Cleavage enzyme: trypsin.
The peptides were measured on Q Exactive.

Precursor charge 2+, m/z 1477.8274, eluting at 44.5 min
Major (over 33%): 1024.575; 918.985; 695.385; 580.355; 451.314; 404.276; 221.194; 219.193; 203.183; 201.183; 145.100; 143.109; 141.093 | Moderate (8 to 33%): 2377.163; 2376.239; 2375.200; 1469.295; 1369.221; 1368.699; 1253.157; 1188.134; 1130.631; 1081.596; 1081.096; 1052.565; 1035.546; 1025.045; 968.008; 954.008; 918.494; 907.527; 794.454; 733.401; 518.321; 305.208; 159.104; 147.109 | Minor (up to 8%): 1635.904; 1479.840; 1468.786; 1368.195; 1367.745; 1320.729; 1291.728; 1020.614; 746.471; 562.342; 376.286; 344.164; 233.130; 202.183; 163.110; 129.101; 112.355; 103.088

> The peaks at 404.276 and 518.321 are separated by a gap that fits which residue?
That is a gap of 114.045, so it matches asparagine (N) (residue mass 114.043).

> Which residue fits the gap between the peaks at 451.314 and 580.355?
Gap of 129.041 observed, consistent with residue mass 129.043 for glutamate (E).

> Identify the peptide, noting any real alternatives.
[iTRAQ8plex]-VNTNYRPGLPFSGQVLLVDEK[iTRAQ8plex] (0.99)

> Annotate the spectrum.
305.208 intact tag; 376.286 a1; 404.276 b1; 451.314 y1; 518.321 b2; 562.342 y2-H2O; 580.355 y2; 695.385 y3; 733.401 b4; 794.454 y4; 907.527 y5; 918.494 b14++; 968.008 b15++; 1020.614 y6; 1024.575 b16++; 1035.546 b6-NH3; 1052.565 b6; 1081.096 b17++; 1081.596 b17++ isotope; 1130.631 b18++; 1188.134 b19++; 1468.786 prec-H2O++; 1469.295 prec-NH3++; 1635.904 y12

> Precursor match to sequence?
m/z (calc) = 1477.8316; error = -2.8 ppm.

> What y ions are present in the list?
y1, y2, y3, y4, y5, y6 and y12.

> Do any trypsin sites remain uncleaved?
None.